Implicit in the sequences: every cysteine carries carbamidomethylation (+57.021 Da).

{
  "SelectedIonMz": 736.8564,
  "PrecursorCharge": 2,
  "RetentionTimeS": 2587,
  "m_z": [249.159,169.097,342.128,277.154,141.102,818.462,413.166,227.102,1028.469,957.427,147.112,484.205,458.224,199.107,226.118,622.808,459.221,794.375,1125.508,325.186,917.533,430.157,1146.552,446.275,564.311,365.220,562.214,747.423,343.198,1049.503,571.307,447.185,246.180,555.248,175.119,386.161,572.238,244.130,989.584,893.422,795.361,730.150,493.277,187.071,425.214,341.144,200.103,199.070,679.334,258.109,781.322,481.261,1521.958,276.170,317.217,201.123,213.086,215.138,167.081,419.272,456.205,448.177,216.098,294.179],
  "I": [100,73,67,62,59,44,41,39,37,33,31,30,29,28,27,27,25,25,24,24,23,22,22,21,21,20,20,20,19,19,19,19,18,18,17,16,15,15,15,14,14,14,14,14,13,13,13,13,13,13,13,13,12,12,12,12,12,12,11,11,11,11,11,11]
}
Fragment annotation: 147.112 is y1 +K, 294.179 is y2 +F, 365.220 is y3 +A, 493.277 is y4 +Q, 564.311 is y5 +A, 957.427 is y8 +YDD, 1028.469 is y9 +A, 1125.508 is y10 +P, 277.154 is b2 +IY, 679.334 is b6, 794.375 is b7 +D, 276.170 is y2-H2O, 249.159 is a2, 430.157 is int DDAQ, 447.185 is int PAYD, 562.214 is int PAYDD
Peptide call: IYAPAYDDAQAFK
Match probability: 99%
Elemental formula: C69H97N15O21 | Calculated monoisotopic mass: 1471.6983 Da | Matched intensity: 31% | Backbone bonds with an ion: 11 of 12 | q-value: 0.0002 | Protein match: Phosphotransferase (MMYC01_203869, A0A175W7P0) | Location: 386-398 | Precursor neutral mass: 1471.698 Da | Specificity: one end was not made by the enzyme | Order not fixed by the main ion series: I1-Y2

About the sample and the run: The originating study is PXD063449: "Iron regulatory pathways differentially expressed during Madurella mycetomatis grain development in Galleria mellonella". The material is from Madurella mycetomatis. Sample conditions: strain: MM55; material: mycelia; treatment: iron limitation; time: 7 days; medium: iron-deplete yeast nitrogen base with glucose and glutamine, pH 6.5; extract: SDS lysate, FASP tryptic digest. Digest: trypsin. Measured on Q Exactive (HCD).